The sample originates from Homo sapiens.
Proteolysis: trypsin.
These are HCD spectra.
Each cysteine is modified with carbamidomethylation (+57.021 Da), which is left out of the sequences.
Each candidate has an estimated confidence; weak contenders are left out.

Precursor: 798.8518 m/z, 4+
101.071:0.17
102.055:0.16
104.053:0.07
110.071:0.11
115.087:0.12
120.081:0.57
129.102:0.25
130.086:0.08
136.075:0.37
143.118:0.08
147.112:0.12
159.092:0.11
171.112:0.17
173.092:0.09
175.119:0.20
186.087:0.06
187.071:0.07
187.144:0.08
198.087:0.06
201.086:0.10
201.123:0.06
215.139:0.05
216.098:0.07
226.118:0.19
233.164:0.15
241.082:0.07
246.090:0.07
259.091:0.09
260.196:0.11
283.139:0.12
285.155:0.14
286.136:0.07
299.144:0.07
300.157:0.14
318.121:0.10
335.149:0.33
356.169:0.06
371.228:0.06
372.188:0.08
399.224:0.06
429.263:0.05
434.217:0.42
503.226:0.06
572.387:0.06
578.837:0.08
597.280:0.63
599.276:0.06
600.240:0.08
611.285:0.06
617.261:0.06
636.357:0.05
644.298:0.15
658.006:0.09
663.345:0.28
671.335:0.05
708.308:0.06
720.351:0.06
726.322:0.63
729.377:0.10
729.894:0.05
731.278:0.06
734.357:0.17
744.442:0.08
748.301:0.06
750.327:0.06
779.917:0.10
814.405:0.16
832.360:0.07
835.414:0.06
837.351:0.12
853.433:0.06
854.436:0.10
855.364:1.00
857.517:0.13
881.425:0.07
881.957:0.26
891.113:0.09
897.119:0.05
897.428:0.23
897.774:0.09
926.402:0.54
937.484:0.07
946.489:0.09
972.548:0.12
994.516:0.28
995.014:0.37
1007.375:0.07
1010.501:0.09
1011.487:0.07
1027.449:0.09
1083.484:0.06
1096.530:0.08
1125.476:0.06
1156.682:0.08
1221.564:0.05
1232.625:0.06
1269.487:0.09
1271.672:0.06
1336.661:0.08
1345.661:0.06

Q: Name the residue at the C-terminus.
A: Arginine (R).

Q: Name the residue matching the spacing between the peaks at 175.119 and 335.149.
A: gap=160.030; residue=cysteine (C) with carbamidomethylation; residue mass=160.031

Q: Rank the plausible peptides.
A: VGQSMNMGSDFDVFAHITNNTAEEYVCR - 99%

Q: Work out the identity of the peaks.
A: 175.119 is y1, 335.149 is y2, 434.217 is y3, 597.280 is y4, 299.144 is y4++, 726.322 is y5, 855.364 is y6, 926.402 is y7, 1027.449 is y8, 285.155 is b3, 372.188 is b4, 503.226 is b5, 1269.487 is b12, 318.121 is y2-NH3, 708.308 is y5-H2O, 837.351 is y6-H2O, 600.240 is b6-NH3, 731.278 is b7-NH3, 1125.476 is b21-NH3++, 129.102 is a2, 173.092 is internal TA, 186.087 is internal GQ, 187.144 is internal IT-CO, 198.087 is internal QS-H2O, 201.086 is internal AE, 215.139 is internal IT, 216.098 is internal QS, 241.082 is internal EE-H2O, 246.090 is internal MN, 259.091 is internal EE, 356.169 is internal FAH, 101.071 is imm(Q), 102.055 is imm(E), 104.053 is imm(M), 110.071 is imm(H), 120.081 is imm(F), 136.075 is imm(Y)

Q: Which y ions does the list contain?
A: y1, y2, y3, y4, y5, y6, y7 and y8.